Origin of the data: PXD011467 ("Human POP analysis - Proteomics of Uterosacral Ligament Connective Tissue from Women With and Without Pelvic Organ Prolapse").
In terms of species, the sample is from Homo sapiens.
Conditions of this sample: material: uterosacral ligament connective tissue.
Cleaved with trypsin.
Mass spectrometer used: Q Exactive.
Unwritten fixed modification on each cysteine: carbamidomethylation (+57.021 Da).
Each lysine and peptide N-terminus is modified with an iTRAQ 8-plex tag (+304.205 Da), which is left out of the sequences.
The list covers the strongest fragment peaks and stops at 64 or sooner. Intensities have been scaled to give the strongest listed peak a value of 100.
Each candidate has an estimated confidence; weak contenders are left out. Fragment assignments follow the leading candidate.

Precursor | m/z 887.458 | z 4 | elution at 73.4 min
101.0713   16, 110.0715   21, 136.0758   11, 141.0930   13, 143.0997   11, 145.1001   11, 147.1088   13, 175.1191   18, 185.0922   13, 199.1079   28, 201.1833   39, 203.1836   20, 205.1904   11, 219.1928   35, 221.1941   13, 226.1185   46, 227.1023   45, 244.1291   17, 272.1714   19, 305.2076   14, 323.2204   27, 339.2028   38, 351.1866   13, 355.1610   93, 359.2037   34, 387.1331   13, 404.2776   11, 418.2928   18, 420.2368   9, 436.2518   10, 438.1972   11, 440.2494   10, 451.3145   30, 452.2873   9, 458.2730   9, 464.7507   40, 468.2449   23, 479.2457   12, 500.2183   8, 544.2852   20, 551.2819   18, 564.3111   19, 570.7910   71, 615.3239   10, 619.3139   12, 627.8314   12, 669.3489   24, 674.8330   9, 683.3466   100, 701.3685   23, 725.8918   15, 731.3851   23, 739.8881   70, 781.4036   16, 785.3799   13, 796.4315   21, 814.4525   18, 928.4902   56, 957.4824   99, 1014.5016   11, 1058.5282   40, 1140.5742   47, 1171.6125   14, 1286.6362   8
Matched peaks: y1 at 175.1191, y2 at 272.1714, y3 at 359.2037, y4 at 458.2730, y6 at 731.3851, y8 at 957.4824, y8²⁺ at 479.2457, y9 at 1058.5282, y10 at 1171.6125, y11 at 1286.6362, b1 at 436.2518, b2 at 564.3111, b3 at 701.3685, b3²⁺ at 351.1866, b4 at 814.4525, b5 at 928.4902, b5²⁺ at 464.7507, b7 at 1140.5742, b7²⁺ at 570.7910, b8²⁺ at 619.3139, b9²⁺ at 683.3466, b10²⁺ at 739.8881, b11²⁺ at 796.4315, b9-NH3²⁺ at 674.8330, SP internal at 185.0922, TP internal at 199.1079, PQ internal at 226.1185, PE internal at 227.1023, PQL internal at 339.2028, PEQ internal at 355.1610, PEC internal at 387.1331, PDPQ internal at 438.1972, PQLI internal at 452.2873, IPEQ internal at 468.2449, PECL internal at 500.2183, PDPQL internal at 551.2819, Imm-Q at 101.0713, Imm-H at 110.0715
Match: MQHLNPDPQLIPEQITTDITPECLVSPR (confident)
Formula: C147[13C]7H252N41[15N]O49S2
Share of listed intensity explained: 73%
Bond coverage: 19 of 27
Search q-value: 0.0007
Protein match: Fermitin family homolog 2 (FERMT2, Q96AC1)
Location: 498-525
Precursor neutral mass: 3545.803 Da
Residues the ladder does not order: P6-D7, P12-T17, P21-E22, C23-L24